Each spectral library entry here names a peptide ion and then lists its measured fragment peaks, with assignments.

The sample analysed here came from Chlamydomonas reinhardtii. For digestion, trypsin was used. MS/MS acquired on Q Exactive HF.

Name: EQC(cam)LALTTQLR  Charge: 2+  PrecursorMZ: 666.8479
120.08|1.6
133.04|2.6 = C(cam) immonium
136.08|2.3
167.06|1.8
175.12|5.5 = y1
178.05|5.4
185.17|1.4
186.15|1.4
197.13|1.5
200.14|2.0
201.12|1.4
210.03|21.9
222.09|1.3
226.12|4.2
240.10|6.9 = b2-H2O
241.08|2.4 = b2-NH3
244.17|1.6
246.13|2.6
258.11|2.8 = b2
281.15|1.8
288.21|2.7 = y2
299.06|1.3
309.14|19.6
337.16|8.0
339.17|1.7
341.22|11.9
345.16|3.3 = int C(cam)LA
352.19|7.3
355.11|12.3
359.03|30.3
365.15|2.4
373.13|3.6
379.17|4.7
381.19|4.4
400.13|26.0 = b3-H2O
404.16|1.3
411.20|5.6
416.26|1.3 = y3
418.14|2.2 = b3
422.20|5.4
440.22|2.4
468.20|2.4
504.22|1.7
513.21|3.0 = b4-H2O
517.31|6.7 = y4
584.25|2.6 = b5-H2O
589.35|44.2
618.36|41.9 = y5
621.29|2.6
630.28|2.5
648.34|4.7
670.39|29.4
726.34|3.2
731.44|54.5 = y6
739.37|3.5
784.48|3.5 = y7-H2O
802.48|92.3 = y7
816.47|4.3
819.43|4.0
830.46|4.2
838.45|5.2
902.44|6.2
915.57|42.7 = y8
1075.60|100.0 = y9
Chance of being right: 0.99

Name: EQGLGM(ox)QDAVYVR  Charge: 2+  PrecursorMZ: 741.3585
129.07|1.0
129.10|4.3
167.06|2.2
175.12|2.4 = y1
178.05|2.7
210.03|15.2
216.13|1.2
239.10|2.1
240.10|2.2 = b2-H2O
297.12|6.0 = b3-H2O
299.06|13.2
315.13|1.2 = b3
344.98|1.8
355.07|1.1
359.03|8.5
382.21|1.8
415.04|2.3
417.24|2.3
437.25|8.3 = y3
467.23|2.2 = b5-H2O
519.21|1.2
536.32|2.4 = y4
586.79|1.4
607.36|12.4 = y5
668.81|1.6
695.33|2.1
722.38|8.9 = y6
833.41|4.1 = y7-NH3
838.42|10.8
850.44|16.4 = y7
933.48|4.0 = y8-CH4SO
990.50|44.4 = y9-CH4SO
1008.52|17.5
1054.49|26.2 = y9
1079.56|16.2
1160.60|35.7 = y11-CH4SO
1176.61|100.0
Chance of being right: 0.99

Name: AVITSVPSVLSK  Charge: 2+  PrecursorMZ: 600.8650
143.12|7.5 = a2
171.11|7.4 = b2
175.12|1.9
178.05|1.7
187.14|2.4 = int IT-CO
197.13|1.5 = int VP
200.14|1.4
210.03|6.9
215.14|3.8 = int IT
234.15|2.8 = y2
239.18|1.0
240.13|1.0
266.15|7.2 = int SVP-H2O
270.15|1.3
284.16|12.0 = int SVP
341.18|1.2
347.23|8.2 = y3
369.25|3.3
383.23|2.1 = int VPSV
397.25|8.2 = int PSVL
434.24|2.1
436.25|2.3
446.30|2.4 = y4
452.25|2.4
466.27|2.0
484.28|4.9 = int PSVLS
528.86|1.0
533.33|2.4 = y5
535.29|1.1
553.30|1.9
565.34|2.7
577.35|1.6
582.87|4.0
612.37|3.7 = y6-H2O
618.89|3.8
630.38|100.0 = y6
729.45|13.4 = y7
804.48|6.0
816.49|35.1 = y8
901.53|23.4
917.53|56.6 = y9
972.56|12.5
1030.61|16.9 = y10
Chance of being right: 0.99

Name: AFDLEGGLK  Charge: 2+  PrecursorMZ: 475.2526
101.06|1.7
109.07|3.3
110.07|1.5
111.08|6.7
113.06|1.7
120.08|13.7 = F immonium
121.10|2.4
123.08|7.3
123.12|1.1
123.99|2.3
127.08|1.3
129.10|5.3 = y1-H2O
130.09|2.9 = y1-NH3
133.09|2.1
136.08|5.4
141.09|1.2
147.11|4.3 = y1
160.04|2.9
161.10|1.6
165.09|2.5
169.09|8.7
171.11|1.3
173.13|3.2
175.12|6.3
176.02|1.2
178.05|7.8
179.11|3.2 = y4-NH3^2
183.10|9.8
185.08|1.5
191.12|13.5 = a2
193.00|2.5
195.10|1.8
201.12|4.0
210.03|68.7
212.02|3.1
216.12|8.2
218.15|3.8
219.11|1.5 = b2
229.12|1.3
239.09|2.7
251.13|2.8
263.08|40.2
297.13|3.2
299.06|2.0
334.14|2.9 = b3
374.24|13.4 = y4
377.20|2.6
404.94|23.9
406.92|34.1
408.92|5.2
415.26|3.1
420.97|13.3
422.95|100.0
424.95|21.7
438.98|6.7
440.97|4.6
457.25|19.6
503.28|14.5 = y5
616.37|19.7 = y6
731.39|51.5 = y7
Chance of being right: 0.99

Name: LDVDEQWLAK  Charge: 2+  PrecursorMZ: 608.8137
105.03|3.4
120.08|7.3
123.08|6.6
129.10|7.9 = y1-H2O
130.09|4.4 = y1-NH3
133.09|5.0
136.08|11.3
143.12|3.6
147.11|7.3 = y1
149.06|8.4
160.04|3.3
167.06|5.9
169.09|3.5
171.11|5.4
175.12|10.0
178.05|15.1
185.16|3.8
187.11|3.7
201.12|11.1 = a2
210.02|59.3
212.02|6.5
215.14|4.7
218.15|4.3 = y2
221.08|4.6
229.12|11.7 = b2
233.08|5.4
239.09|23.3
241.15|8.8
243.13|6.4
271.07|3.4
282.18|5.3
285.01|16.3
299.06|27.5
301.19|17.5
303.02|9.2
309.17|8.4
344.98|4.5
355.07|100.0
373.09|39.3
398.23|15.5
410.21|4.5
415.04|11.7
418.99|20.2
437.14|5.9
444.19|3.7
460.24|3.9
463.25|6.6
479.21|4.0
517.31|5.0 = y4
529.33|15.1
554.28|4.7
559.22|4.4
563.28|5.9
574.32|6.8
587.22|5.7
591.33|36.3
634.35|7.7
733.42|14.3
763.45|12.6
774.40|8.6
833.42|11.3
861.47|26.2
889.43|56.0 = y7
988.51|30.7 = y8
Chance of being right: 0.99